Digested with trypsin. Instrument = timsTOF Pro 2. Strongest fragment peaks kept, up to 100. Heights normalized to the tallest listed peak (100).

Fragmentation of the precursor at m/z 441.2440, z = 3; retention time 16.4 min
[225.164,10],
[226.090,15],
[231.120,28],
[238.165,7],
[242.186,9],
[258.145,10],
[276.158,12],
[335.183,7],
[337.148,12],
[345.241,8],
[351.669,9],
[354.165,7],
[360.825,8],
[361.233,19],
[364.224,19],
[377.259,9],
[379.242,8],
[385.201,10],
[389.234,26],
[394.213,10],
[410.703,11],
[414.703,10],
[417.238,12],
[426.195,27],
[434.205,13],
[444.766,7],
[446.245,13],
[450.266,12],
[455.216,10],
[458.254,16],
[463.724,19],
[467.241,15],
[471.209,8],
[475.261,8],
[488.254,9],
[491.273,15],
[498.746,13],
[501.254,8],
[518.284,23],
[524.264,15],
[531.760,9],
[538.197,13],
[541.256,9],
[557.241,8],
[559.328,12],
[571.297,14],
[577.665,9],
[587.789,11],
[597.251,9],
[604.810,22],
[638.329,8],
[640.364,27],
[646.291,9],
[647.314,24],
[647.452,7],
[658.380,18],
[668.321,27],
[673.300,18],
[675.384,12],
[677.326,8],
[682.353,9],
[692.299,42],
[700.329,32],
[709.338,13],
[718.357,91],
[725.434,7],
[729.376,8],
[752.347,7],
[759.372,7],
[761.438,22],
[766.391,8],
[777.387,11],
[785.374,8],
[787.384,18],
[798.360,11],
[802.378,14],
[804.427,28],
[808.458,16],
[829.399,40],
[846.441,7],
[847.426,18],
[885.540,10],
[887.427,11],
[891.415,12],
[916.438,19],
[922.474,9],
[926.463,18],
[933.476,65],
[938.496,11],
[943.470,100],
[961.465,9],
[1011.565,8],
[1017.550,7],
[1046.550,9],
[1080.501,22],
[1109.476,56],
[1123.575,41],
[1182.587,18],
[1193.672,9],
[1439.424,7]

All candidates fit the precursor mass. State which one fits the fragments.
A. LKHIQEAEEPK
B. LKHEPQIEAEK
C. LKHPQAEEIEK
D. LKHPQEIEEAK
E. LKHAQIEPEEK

Choice C (LKHPQAEEIEK).

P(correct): 0.99
Peak annotations: [(225.164, "b2-NH3"), (242.186, "b2"), (258.145, "y2-H2O"), (276.158, "y2"), (361.233, "b3-H2O"), (379.242, "b3"), (389.234, "y3"), (394.213, "b7-NH3(2+)"), (414.703, "y7-H2O(2+)"), (426.195, "internal-PQAE"), (463.724, "y8-NH3(2+)"), (467.241, "b8(2+)"), (501.254, "y4-NH3"), (518.284, "y4"), (531.760, "y9-H2O(2+)"), (604.810, "y10(2+)"), (647.314, "y5"), (658.380, "b6-NH3"), (668.321, "internal-PQAEEI"), (675.384, "b6"), (718.357, "y6"), (804.427, "b7"), (829.399, "y7-NH3"), (916.438, "b8-NH3"), (926.463, "y8-NH3"), (933.476, "b8"), (943.470, "y8"), (1046.550, "b9")]